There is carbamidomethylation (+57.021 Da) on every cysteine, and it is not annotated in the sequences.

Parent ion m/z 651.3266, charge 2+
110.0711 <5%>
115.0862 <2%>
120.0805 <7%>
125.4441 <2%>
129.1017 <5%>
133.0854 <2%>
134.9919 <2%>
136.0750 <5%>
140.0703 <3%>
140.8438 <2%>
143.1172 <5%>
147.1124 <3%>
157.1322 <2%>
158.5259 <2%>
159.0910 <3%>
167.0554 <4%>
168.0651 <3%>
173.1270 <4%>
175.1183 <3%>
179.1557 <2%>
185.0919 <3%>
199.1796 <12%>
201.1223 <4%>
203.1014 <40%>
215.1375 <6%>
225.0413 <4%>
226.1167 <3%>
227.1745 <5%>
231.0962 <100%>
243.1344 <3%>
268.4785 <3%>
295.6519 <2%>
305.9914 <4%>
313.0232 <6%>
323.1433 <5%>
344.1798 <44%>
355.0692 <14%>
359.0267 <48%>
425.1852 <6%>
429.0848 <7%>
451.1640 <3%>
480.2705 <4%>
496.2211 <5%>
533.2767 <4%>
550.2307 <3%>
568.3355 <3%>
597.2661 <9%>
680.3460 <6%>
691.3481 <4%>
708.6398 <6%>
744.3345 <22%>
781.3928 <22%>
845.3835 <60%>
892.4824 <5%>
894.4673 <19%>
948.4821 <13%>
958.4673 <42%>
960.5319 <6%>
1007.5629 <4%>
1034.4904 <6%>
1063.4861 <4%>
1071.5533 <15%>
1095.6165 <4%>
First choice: TEIITFTAM(+15.99)MK (50%); TEIITFTAMM(+15.99)K (50%)
Same sequence; the site is what is uncertain.
Measured neutral mass: 1300.639 Da
Ions assigned (top candidate): 231.0962 = b2; 845.3835 = y7; 344.1798 = b3; 958.4673 = y8; 203.1014 = a2; 744.3345 = y6; 894.4673 = y8-CH4SO; 1071.5533 = y9; 199.1796 = int. II-CO; 597.2661 = y5; 120.0805 = Imm-F; 215.1375 = int. IT; 425.1852 = y3; 129.1017 = y1-H2O; 227.1745 = int. II; 496.2211 = y4; 451.1640 = int. TAM(+15.99)M; 243.1344 = int. EI; 147.1124 = y1

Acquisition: The sample material stems from Homo sapiens. The enzyme used for digestion was trypsin. MS/MS fragmentation: HCD.